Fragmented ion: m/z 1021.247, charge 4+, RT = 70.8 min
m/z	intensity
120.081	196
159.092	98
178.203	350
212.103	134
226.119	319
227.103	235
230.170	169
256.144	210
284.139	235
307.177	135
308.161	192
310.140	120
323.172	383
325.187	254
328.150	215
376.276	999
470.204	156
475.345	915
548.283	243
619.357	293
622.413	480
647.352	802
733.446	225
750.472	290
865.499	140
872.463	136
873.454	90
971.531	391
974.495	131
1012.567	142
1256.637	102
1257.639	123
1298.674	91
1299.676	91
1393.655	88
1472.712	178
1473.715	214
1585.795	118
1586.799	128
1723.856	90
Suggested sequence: NPLPPQPQVPETPWADEGGSVYHLTDEDFDQFVK(tmt) 90%
Modifications: a TMT 6/10/11-plex tag on K34; Molecular formula: C183[13C]4H270N43[15N]O59; Theoretical neutral mass: 4080.9584 Da; Explained intensity: 92%; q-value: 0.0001; Protein match: Protein disulfide-isomerase A5 (Pdia5, Q921X9); Location: 256-289; Species: Mus musculus; Order not fixed by the main ion series: N1-P2, P4-Q6, P7-Q8, P10-T12, P13-H23, T25-D26, E27-D28
Explained peaks:
120.081	196	imm F
159.092	98	imm W
178.203	350	unknown
212.103	134	b2
226.119	319	PQ internal
227.103	235	PE internal
230.170	169	intact tag
256.144	210	PW-CO internal
284.139	235	PW internal
307.177	135	b3-H2O
308.161	192	b3-NH3
310.140	120	PET-H2O internal
323.172	383	PPQ internal
325.187	254	b3
328.150	215	PET internal
376.276	999	y1
470.204	156	PWAD internal
475.345	915	y2
548.283	243	PPQPQ internal
619.357	293	a6
622.413	480	y3
647.352	802	b6
733.446	225	y4-NH3
750.472	290	y4
865.499	140	y5
872.463	136	b8
873.454	90	unknown
971.531	391	b9
974.495	131	unknown
1012.567	142	y6
1256.637	102	y8
1257.639	123	y8 isotope
1298.674	91	b12
1299.676	91	b12 isotope
1393.655	88	unknown
1472.712	178	y10
1473.715	214	y10 isotope
1585.795	118	y11
1586.799	128	y11 isotope
1723.856	90	unknown

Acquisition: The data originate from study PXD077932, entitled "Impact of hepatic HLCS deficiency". This sample is of Mus musculus origin. Peptides were produced with trypsin as the protease. Run on Orbitrap Fusion Lumos, fragmented with HCD.